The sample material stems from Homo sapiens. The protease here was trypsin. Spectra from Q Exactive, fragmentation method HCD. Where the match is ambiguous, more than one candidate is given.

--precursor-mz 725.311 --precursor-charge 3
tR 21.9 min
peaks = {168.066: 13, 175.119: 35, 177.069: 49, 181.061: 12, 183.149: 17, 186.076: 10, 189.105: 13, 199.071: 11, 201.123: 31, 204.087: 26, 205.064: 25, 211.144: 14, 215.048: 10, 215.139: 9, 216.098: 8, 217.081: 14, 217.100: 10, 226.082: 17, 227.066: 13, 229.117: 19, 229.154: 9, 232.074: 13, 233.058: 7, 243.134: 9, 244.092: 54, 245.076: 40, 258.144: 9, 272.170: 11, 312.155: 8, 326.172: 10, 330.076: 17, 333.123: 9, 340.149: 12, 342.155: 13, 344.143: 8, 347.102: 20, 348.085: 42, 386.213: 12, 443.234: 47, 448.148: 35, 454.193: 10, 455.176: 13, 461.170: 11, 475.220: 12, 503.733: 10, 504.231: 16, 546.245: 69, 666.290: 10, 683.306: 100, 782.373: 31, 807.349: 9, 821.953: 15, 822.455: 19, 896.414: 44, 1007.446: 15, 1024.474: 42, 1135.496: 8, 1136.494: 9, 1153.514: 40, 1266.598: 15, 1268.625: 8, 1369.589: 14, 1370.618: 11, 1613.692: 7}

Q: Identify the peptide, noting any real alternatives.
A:
#1 TCQDIDECLEQNVHCGPNR	0.99

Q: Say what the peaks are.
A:
175.119 y1
386.213 y3
443.234 y4
546.245 y5
683.306 y6
342.155 y6^2+
782.373 y7
896.414 y8
1024.474 y9
1153.514 y10
1266.598 y11
1613.692 y14
807.349 y14^2+
205.064 b2
333.123 b3
448.148 b4
1007.446 y9-NH3
504.231 y9-NH3^2+
1135.496 y10-H2O
1136.494 y10-NH3
177.069 a2
189.105 internal-CL-CO
201.123 internal-DI-CO
215.048 internal-EC-H2O
215.139 internal-LE-CO
216.098 internal-QD-CO
217.081 internal-DE-CO
217.100 internal-CL
227.066 internal-DE-H2O
229.117 internal-DI
232.074 internal-CQ
233.058 internal-EC
243.134 internal-LE
244.092 internal-QD
245.076 internal-DE
330.076 internal-DEC-H2O
344.143 internal-DID
347.102 internal-CQD
348.085 internal-DEC
461.170 internal-IDEC

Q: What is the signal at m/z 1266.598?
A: The peak at m/z 1266.598 comes from y11, that is, the last 11 residues (LEQNVHCGPNR), charge 1+.

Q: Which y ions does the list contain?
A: y1, y3, y4, y5, y6, y7, y8, y9, y10, y11 and y14.

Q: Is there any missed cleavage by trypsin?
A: None.